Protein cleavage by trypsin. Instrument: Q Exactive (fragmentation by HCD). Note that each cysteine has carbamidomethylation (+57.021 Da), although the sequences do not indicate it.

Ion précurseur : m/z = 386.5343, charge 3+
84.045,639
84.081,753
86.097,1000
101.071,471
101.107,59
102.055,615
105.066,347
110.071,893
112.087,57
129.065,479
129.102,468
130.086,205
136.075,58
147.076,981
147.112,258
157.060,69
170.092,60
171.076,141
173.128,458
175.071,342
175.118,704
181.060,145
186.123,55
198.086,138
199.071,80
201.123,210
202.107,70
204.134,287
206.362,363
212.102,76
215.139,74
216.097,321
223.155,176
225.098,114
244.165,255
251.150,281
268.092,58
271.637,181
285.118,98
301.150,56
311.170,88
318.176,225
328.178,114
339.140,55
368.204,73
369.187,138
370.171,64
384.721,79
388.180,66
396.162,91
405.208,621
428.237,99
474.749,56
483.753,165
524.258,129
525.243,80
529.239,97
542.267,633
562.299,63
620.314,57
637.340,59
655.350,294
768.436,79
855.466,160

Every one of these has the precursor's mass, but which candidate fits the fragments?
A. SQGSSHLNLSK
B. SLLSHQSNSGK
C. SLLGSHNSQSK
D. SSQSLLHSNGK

D = SSQSLLHSNGK. The b and y ions that match come to 2 for A, 4 for B, 2 for C and 13 for D.

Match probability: 99%
Identified fragments:
147.112 → y1+
204.134 → y2+
318.176 → y3+
405.208 → y4+
542.267 → y5+
271.637 → y5++
655.350 → y6+
328.178 → y6++
768.436 → y7+
384.721 → y7++
855.466 → y8+
428.237 → y8++
175.071 → b2+
129.102 → y1-H2O+
130.086 → y1-NH3+
186.123 → y2-H2O+
301.150 → y3-NH3+
388.180 → y4-NH3+
524.258 → y5-H2O+
525.243 → y5-NH3+
637.340 → y6-H2O+
483.753 → y9-NH3++
157.060 → b2-H2O+
285.118 → b3-H2O+
147.076 → a2+
173.128 → internal SL-CO
198.086 → internal SQ-H2O
201.123 → internal SL
216.097 → internal SQ
223.155 → internal LH-CO
225.098 → internal HS
251.150 → internal LH
339.140 → internal HSN
396.162 → internal HSNG
84.045 → immonium Q-NH3
84.081 → immonium K-NH3
86.097 → immonium L/I
101.071 → immonium Q
101.107 → immonium K
110.071 → immonium H